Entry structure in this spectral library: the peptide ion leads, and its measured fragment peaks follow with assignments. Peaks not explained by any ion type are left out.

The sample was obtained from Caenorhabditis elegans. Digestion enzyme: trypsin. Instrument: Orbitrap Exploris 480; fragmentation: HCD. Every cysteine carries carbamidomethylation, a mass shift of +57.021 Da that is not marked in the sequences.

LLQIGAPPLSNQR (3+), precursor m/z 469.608
714.386 100 (y_6)
504.250 79 (y_4)
406.223 74 (y_7^2)
617.336 32 (y_5)
199.180 29 (a_2)
355.233 29 (b_3)
596.382 27 (b_6)
357.696 26 (y_6^2)
811.442 24 (y_7)
242.148 22 (int(LQ))
175.118 19 (y_1)
227.175 16 (b_2)
211.143 16 (int(PL))
214.154 15 (int(LQ-CO))
183.148 13 (int(PL-CO))
417.219 10 (y_3)
171.112 10 (int(IG))
939.500 9 (y_9)
693.419 8 (b_7)
370.209 8 (int(QIGA))
143.117 6 (int(IG-CO))
173.128 5 (int(LS-CO))
525.342 5 (b_5)
201.122 5 (int(LS))
226.120 5 (int(GAP))
581.816 5 (y_11-H2O^2)
P(correct): 99%

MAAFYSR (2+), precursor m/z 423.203
643.314 100 (y_5)
175.118 89 (y_1)
714.354 81 (y_6)
175.089 75 (a_2)
203.083 43 (b_2)
572.280 42 (y_4)
425.212 19 (y_3)
120.081 17 (immonium F)
274.121 14 (b_3)
136.075 10 (immonium Y)
408.185 9 (y_3-NH3)
290.149 8 (int(AAF))
P(correct): 98%

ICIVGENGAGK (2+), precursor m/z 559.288
274.121 100 (b_2)
731.364 97 (y_8)
844.446 94 (y_9)
632.296 70 (y_7)
129.102 62 (y_1-H2O)
246.126 54 (a_2)
216.098 42 (int(EN-CO))
1004.480 37 (y_10)
387.206 32 (b_3)
244.092 24 (int(EN))
147.112 20 (y_1)
130.085 16 (y_1-NH3)
446.234 15 (y_5)
550.776 13 (parent-NH3^2)
373.187 11 (int(CIV))
133.042 10 (immonium C(cam))
502.742 10 (y_10^2)
575.275 9 (y_6)
243.107 8 (int(NGA))
P(correct): 99%

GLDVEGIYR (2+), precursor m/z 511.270
143.117 100 (a_2)
851.421 76 (y_7)
637.326 74 (y_5)
502.753 59 (parent-NH3^2)
508.285 51 (y_4)
286.139 48 (b_3)
171.112 39 (b_2)
736.396 35 (y_6)
187.107 23 (int(DV-CO))
175.118 18 (y_1)
136.075 15 (immonium Y)
338.179 9 (y_2)
229.117 7 (int(LD))
201.122 6 (int(LD-CO))
215.102 5 (int(DV))
357.211 5 (a_4)
321.155 5 (y_2-NH3)
502.258 5 (parent-H2O^2)
401.165 5 (int(DVEG))
385.208 4 (b_4)
833.409 4 (y_7-H2O)
P(correct): 99%

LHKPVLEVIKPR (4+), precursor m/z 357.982
272.171 100 (y_2)
175.118 81 (y_1)
251.149 69 (b_2)
439.277 67 (y_11^3)
400.263 58 (y_3)
513.349 47 (y_4)
612.415 38 (y_5)
525.836 37 (y_9^2)
158.092 28 (y_1-NH3)
409.249 23 (b_7^2)
741.459 23 (y_6)
233.140 22 (b_2-H2O)
329.708 20 (y_11^4)
350.895 20 (y_9^3)
458.781 18 (b_8^2)
P(correct): 99%